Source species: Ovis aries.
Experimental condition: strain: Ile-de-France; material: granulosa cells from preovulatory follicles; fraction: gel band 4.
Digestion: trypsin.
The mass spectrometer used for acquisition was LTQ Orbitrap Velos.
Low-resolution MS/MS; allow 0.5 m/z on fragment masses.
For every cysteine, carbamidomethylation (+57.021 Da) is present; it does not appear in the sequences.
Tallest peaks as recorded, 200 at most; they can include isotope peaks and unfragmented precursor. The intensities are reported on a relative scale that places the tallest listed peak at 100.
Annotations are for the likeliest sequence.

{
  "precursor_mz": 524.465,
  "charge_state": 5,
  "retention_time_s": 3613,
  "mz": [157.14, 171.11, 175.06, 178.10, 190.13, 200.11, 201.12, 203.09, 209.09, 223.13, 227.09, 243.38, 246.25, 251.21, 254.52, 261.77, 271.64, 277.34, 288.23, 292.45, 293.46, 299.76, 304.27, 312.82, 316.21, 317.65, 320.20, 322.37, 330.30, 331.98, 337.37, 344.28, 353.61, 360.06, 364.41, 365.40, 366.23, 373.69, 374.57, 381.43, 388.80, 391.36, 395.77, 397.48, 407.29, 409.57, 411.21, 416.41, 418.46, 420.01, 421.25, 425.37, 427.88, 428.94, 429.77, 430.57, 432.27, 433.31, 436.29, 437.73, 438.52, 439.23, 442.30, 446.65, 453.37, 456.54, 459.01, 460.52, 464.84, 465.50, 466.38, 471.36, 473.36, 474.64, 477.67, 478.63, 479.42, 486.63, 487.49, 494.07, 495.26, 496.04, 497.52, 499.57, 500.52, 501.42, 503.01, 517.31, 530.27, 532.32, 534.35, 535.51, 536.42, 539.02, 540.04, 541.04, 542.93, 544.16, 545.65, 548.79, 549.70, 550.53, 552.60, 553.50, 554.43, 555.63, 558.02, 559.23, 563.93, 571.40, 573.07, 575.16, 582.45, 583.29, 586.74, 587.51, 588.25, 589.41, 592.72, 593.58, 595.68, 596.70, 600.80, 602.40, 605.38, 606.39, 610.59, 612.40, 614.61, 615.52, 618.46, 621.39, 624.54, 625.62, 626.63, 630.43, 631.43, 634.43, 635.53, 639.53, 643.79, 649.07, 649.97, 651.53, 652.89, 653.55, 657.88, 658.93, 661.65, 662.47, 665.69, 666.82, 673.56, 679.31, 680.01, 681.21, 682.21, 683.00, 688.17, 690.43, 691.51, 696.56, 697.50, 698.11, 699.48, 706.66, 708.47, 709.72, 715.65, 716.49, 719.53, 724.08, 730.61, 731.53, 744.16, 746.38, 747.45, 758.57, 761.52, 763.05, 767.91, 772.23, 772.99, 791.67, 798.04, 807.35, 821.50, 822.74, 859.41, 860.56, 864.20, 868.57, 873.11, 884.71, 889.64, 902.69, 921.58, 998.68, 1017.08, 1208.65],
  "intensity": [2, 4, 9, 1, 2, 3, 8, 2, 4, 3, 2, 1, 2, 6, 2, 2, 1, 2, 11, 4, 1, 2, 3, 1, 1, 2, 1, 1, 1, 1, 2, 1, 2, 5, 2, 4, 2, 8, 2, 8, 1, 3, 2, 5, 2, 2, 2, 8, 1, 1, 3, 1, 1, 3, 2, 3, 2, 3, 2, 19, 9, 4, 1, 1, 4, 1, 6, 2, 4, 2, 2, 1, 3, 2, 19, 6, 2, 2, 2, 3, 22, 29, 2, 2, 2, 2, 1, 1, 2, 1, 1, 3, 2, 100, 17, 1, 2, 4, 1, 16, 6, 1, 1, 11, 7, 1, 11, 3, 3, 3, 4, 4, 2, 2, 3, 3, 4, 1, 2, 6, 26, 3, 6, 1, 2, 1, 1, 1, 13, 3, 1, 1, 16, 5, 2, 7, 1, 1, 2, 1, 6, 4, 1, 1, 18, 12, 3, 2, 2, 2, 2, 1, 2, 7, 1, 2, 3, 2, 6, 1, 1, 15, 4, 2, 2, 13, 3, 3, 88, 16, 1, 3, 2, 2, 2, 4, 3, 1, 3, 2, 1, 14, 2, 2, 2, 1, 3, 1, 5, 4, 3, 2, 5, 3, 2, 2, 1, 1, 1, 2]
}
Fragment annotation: 175.06 is y_1, 288.23 is y_2, 416.41 is y_3, 553.50 is y_4, 624.54 is y_5, 761.52 is y_6, 381.43 is y_6²⁺, 437.73 is y_7²⁺, 495.26 is y_8²⁺, 539.02 is y_9²⁺, 595.68 is y_10²⁺, 652.89 is y_11²⁺, 696.56 is y_12²⁺, 171.11 is b_2, 365.40 is b_4, 746.38 is b_7, 373.69 is b_7²⁺, 859.41 is b_8, 558.02 is b_11²⁺, 614.61 is b_12²⁺, 715.65 is b_14²⁺, 772.23 is b_15²⁺, 706.66 is b_14-H2O²⁺, 625.62 is y_5 isotope
Call: AVGHLDDLPGTLSDLSDLHAHKLR, carrying a calcium ion in place of two protons (+37.947 Da) at an undetermined site
Conf.: 90%